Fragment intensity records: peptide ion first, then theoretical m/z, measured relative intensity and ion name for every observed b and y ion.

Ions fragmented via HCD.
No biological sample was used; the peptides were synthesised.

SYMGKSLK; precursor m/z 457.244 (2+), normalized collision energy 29
147.11 [12] (y1)
251.10 [35] (b2)
260.20 [3] (y2)
332.20 [11] (y6++)
347.23 [11] (y3)
382.14 [1] (b3)
413.73 [15] (y7++)
439.16 [1] (b4)
475.32 [3] (y4)
532.35 [45] (y5)
567.26 [1] (b5)
654.29 [1] (b6)
663.39 [100] (y6)
826.45 [5] (y7)

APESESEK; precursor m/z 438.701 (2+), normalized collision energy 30
147.11 [8] (y1)
169.10 [8] (b2)
276.16 [2] (y2)
298.14 [2] (b3)
363.19 [6] (y3)
385.17 [1] (b4)
403.18 [100] (y7++)
492.23 [2] (y4)
579.26 [23] (y5)
708.30 [34] (y6)
805.36 [11] (y7)

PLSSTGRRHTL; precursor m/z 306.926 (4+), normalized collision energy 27
132.10 [7] (y1)
211.14 [13] (b2)
233.15 [5] (y2)
331.52 [9] (b9+++)
370.22 [25] (y6++)
420.74 [18] (y7++)
464.26 [27] (y8++)
507.78 [100] (y9++)

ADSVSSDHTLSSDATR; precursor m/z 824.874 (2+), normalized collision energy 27
274.10 [25] (b3)
347.20 [26] (y3)
462.23 [25] (y4)
595.28 [25] (y11++)
636.29 [35] (y6)
638.79 [61] (y12++)
688.33 [26] (y13++)
731.84 [100] (y14++)
749.38 [33] (y7)
850.43 [34] (y8)
987.49 [25] (y9)
1102.51 [23] (y10)
1276.58 [57] (y12)
1302.54 [30] (b13)

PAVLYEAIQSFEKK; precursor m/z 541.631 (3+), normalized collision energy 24
147.11 [8] (y1)
169.10 [58] (b2)
268.17 [28] (b3)
275.21 [27] (y2)
319.68 [4] (y5++)
381.25 [14] (b4)
383.71 [19] (y6++)
404.25 [3] (y3)
440.25 [16] (y7++)
475.77 [20] (y8++)
540.29 [7] (y9++)
544.31 [11] (b5)
551.32 [7] (y4)
621.82 [33] (y10++)
638.35 [31] (y5)
673.36 [22] (b6)
678.36 [46] (y11++)
727.90 [100] (y12++)
744.39 [46] (b7)
763.42 [58] (y13++)
766.41 [33] (y6)
857.48 [7] (b8)
879.49 [8] (y7)
950.53 [3] (y8)
985.54 [2] (b9)

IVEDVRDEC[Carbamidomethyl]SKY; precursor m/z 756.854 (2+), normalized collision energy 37
182.08 [11] (y1)
213.16 [79] (b2)
310.18 [44] (y2)
342.20 [7] (b3)
397.21 [11] (y3)
457.23 [18] (b4)
528.74 [13] (y8++)
556.30 [3] (b5)
557.24 [11] (y4)
586.26 [4] (y9++)
650.78 [6] (y10++)
686.28 [6] (y5)
700.31 [10] (y11++)
712.40 [13] (b6)
801.31 [6] (y6)
827.43 [27] (b7)
956.47 [43] (b8)
1056.48 [100] (y8)
1116.50 [25] (b9)
1171.50 [30] (y9)
1203.53 [30] (b10)
1300.55 [88] (y10)
1331.63 [7] (b11)
1399.62 [31] (y11)

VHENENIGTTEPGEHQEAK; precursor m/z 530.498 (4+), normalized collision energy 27
147.11 [9] (y1)
218.15 [10] (y2)
237.13 [9] (b2)
305.14 [3] (b5++)
362.16 [25] (b6++)
366.18 [6] (b3)
418.70 [4] (b7++)
448.22 [52] (y8++)
466.23 [5] (y13+++)
480.22 [9] (b4)
504.24 [8] (y14+++)
512.74 [9] (y9++)
563.26 [18] (y10++)
609.26 [20] (b5)
612.31 [4] (y5)
613.79 [20] (y11++)
642.30 [88] (y12++)
698.84 [7] (y13++)
723.31 [100] (b6)
798.37 [4] (y7)
836.39 [8] (b7)
877.40 [4] (y16++)
893.41 [3] (b8)
895.43 [48] (y8)
1024.47 [4] (y9)

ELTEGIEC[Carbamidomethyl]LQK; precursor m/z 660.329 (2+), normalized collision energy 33
147.11 [55] (y1)
243.13 [40] (b2)
275.17 [17] (y2)
344.18 [10] (b3)
388.26 [12] (y3)
548.29 [35] (y4)
677.33 [50] (y5)
790.41 [19] (y6)
847.43 [100] (y7)
976.48 [33] (y8)
1077.52 [40] (y9)

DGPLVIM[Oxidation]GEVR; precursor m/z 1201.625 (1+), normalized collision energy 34
175.12 [68] (y1)
270.11 [17] (b3)
274.19 [73] (y2)
383.19 [31] (b4)
460.25 [28] (y4)
482.26 [66] (b5)
595.34 [24] (b6)
1086.60 [100] (y10)

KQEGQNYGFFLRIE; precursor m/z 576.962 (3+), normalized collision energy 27
148.06 [10] (y1)
257.16 [2] (b2)
261.14 [6] (y2)
265.67 [1] (y4++)
286.15 [2] (b5++)
339.20 [22] (y5++)
343.17 [11] (b6++)
386.20 [5] (b3)
412.74 [11] (y6++)
417.25 [24] (y3)
424.70 [16] (b7++)
441.25 [2] (y7++)
443.22 [1] (b4)
453.21 [10] (b8++)
522.78 [2] (y8++)
526.74 [3] (b9++)
530.33 [63] (y4)
571.28 [28] (b5)
677.40 [100] (y5)
685.33 [56] (b6)
734.87 [9] (b12++)
791.41 [4] (b13++)
824.47 [40] (y6)
848.39 [10] (b7)
881.49 [89] (y7)
905.41 [29] (b8)
1044.55 [4] (y8)
1052.48 [12] (b9)
1199.55 [1] (b10)

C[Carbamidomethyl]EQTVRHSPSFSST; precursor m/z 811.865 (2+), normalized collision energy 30
207.10 [19] (y2)
290.08 [30] (b2)
418.14 [20] (b3)
499.73 [39] (b8++)
519.19 [14] (b4)
591.77 [60] (b10++)
625.28 [60] (y6)
665.30 [41] (b11++)
708.82 [28] (b12++)
712.31 [22] (y7)
752.34 [22] (b13++)
774.36 [37] (b6)
911.42 [36] (b7)
998.45 [100] (b8)
1005.47 [37] (y9)
1104.54 [15] (y10)
1182.53 [16] (b10)
1205.59 [13] (y11)

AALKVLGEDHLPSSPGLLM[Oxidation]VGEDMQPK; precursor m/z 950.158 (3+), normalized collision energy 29
147.11 [12] (y1)
244.17 [100] (y2)
256.17 [10] (b3)
384.26 [17] (b4)
483.33 [42] (b5)
503.26 [26] (y4)
517.79 [81] (b10++)
574.33 [38] (b11++)
596.41 [25] (b6)
666.37 [12] (b13++)
709.89 [17] (b14++)
715.85 [51] (y13++)
786.92 [21] (b16++)
804.36 [38] (y7)
843.46 [28] (b17++)
851.41 [54] (y16++)
900.01 [21] (b18++)
903.42 [46] (y8)
973.52 [17] (b19++)
1034.56 [28] (b10)
1050.46 [23] (y9)
1098.52 [20] (y20++)
1147.65 [58] (b11)
1163.54 [24] (y10)
1430.70 [27] (y13)
1701.82 [16] (y16)